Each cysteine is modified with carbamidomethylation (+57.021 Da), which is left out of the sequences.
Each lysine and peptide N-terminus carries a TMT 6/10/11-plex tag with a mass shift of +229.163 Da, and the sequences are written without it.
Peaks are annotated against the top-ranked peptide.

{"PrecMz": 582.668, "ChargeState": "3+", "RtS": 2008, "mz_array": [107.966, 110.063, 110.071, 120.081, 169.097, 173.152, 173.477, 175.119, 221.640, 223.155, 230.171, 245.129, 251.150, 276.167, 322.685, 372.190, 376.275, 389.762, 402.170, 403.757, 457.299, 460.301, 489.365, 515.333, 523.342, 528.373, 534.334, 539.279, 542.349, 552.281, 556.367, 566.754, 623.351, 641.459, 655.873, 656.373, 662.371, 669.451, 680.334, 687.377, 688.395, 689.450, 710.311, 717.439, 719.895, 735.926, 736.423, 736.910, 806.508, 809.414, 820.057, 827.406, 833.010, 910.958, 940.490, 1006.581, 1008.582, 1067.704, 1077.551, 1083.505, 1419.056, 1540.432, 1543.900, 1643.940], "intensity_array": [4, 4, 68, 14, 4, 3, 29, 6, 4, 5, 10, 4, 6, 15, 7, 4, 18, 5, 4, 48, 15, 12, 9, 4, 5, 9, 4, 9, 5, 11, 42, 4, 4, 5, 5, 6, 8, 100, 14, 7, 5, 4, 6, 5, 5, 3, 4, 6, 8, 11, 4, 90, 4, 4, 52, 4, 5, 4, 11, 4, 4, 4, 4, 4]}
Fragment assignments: 175.119 y1 +R, 276.167 y2 +T, 552.281 y4 +FE, 680.334 y5 +Q, 827.406 y6 +F, 940.490 y7 +I, 1077.551 y8 +H, 539.279 y8(2+), 457.299 b3 +VAG, 556.367 b4 +V, 669.451 b5 +L, 806.508 b6 +H, 403.757 b6(2+), 460.301 b7(2+) +I, 735.926 b11(2+), 528.373 a4, 641.459 a5, 223.155 internal-LH-CO, 251.150 internal-LH, 110.071 immonium H, 120.081 immonium F, 230.171 intact tag, 736.423 b11(2+) iso1
Putative IDs: {"VAGVLHIFQFETR": "very high"}
Modified residues: only the fixed ones
Matched intensity: 70%
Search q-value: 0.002
Residues the ladder does not order: V1-G3, F10-E11

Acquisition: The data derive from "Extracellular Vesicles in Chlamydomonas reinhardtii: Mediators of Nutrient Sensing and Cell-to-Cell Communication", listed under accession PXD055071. The sample under study is from Chlamydomonas reinhardtii. Sample details: material: extracellular vesicles from culture medium. The digesting enzyme was trypsin. The instrument in this experiment was Orbitrap Fusion; ions were fragmented by HCD.